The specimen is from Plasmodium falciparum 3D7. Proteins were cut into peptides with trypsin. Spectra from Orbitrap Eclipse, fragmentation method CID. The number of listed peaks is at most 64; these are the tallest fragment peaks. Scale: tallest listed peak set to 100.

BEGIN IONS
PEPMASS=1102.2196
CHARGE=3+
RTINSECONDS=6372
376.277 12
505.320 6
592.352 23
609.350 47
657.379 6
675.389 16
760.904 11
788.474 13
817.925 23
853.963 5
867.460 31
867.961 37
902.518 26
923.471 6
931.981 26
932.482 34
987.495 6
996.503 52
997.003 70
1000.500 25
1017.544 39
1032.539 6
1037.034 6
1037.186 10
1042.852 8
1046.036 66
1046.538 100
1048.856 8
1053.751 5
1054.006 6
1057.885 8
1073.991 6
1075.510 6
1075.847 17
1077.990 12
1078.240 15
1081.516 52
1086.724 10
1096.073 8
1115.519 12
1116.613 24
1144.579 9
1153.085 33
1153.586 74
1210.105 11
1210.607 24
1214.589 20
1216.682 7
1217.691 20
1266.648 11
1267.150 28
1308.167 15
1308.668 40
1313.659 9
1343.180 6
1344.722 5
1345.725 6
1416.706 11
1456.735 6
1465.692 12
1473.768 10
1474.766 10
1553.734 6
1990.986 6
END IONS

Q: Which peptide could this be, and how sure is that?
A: {"(tmt)-K(tmt)NSNTVDSSENVEEVVDNLT(ph)SEK(tmt)": "highly likely, 95%"}

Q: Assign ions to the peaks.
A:
376.277 → y_1
505.320 → y_2
592.352 → y_3
1000.500 → y_6
1115.519 → y_7
1214.589 → y_8
1313.659 → y_9
1217.691 → b_7
609.350 → b_7++
760.904 → b_10++
817.925 → b_11++
867.460 → b_12++
931.981 → b_13++
996.503 → b_14++
1046.036 → b_15++
1153.085 → b_17++
1210.105 → b_18++
1266.648 → b_19++
675.389 → y_4-H3PO4
788.474 → y_5-H3PO4
902.518 → y_6-H3PO4
1017.544 → y_7-H3PO4
1116.613 → y_8-H3PO4
1344.722 → y_10-H3PO4
1473.768 → y_11-H3PO4
1553.734 → y_11-H2O
923.471 → b_13-NH3++
987.495 → b_14-H2O++
1037.034 → b_15-H2O++
1144.579 → b_17-NH3++
1308.167 → b_20-H3PO4++
867.961 → b_12++ M+1
932.482 → b_13++ M+1
997.003 → b_14++ M+1
1046.538 → b_15++ M+1
1153.586 → b_17++ M+1
1210.607 → b_18++ M+1
1267.150 → b_19++ M+1
1308.668 → b_20-H3PO4++ M+1
1345.725 → y_10-H3PO4 M+1
1474.766 → y_11-H3PO4 M+1

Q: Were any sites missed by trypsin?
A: 1 found, after K1.

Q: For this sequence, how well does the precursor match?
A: Since the calculated m/z is 1102.2182, the error works out to +1.3 ppm.

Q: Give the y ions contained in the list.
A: y1, y2, y3, y6, y7, y8 and y9.

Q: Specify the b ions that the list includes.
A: b7, b10, b11, b12, b13, b14, b15, b17, b18 and b19.